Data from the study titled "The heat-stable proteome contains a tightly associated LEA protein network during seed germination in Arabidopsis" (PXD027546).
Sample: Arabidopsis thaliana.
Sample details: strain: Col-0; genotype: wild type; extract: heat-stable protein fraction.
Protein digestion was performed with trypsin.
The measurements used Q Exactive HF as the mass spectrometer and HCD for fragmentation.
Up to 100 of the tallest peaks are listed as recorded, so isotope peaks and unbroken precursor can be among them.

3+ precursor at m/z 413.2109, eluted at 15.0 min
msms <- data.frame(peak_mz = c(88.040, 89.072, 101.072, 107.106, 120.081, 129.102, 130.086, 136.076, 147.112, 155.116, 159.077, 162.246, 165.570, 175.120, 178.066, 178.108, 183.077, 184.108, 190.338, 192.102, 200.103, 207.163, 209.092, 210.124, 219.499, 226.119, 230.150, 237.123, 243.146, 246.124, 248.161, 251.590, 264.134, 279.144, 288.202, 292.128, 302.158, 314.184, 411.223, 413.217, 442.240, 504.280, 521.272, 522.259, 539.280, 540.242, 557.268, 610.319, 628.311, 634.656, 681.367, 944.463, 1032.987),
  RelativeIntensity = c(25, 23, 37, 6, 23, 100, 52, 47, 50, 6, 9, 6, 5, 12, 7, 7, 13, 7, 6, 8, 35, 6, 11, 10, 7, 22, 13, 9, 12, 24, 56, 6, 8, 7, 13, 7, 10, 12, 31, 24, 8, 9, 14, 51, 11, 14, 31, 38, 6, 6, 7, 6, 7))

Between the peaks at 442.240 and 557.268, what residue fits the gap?
The match is aspartate (D): gap 115.028, residue mass 115.027.

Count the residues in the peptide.
It contains 11 residues.

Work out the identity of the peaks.
147.112 = y1; 248.161 = y2; 411.223 = y3; 539.280 = y4; 610.319 = y5; 681.367 = y6; 243.146 = b2; 314.184 = b3; 442.240 = b4; 557.268 = b5; 628.311 = b6; 129.102 = y1-H2O; 130.086 = y1-NH3; 230.150 = y2-H2O; 521.272 = y4-H2O; 522.259 = y4-NH3; 226.119 = b2-NH3; 540.242 = b5-NH3; 200.103 = int(AQ); 264.134 = int(QY-CO); 292.128 = int(QY); 88.040 = imm. D; 101.072 = imm. Q; 136.076 = imm. Y

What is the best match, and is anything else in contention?
1. NKAQDAAQYTK (99%)

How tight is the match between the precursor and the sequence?
Calculation gives m/z 413.2106, hence an error of +0.8 ppm.

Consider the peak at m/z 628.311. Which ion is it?
It is b6 at m/z 628.311: the first 6 residues (NKAQDA), charge 1+.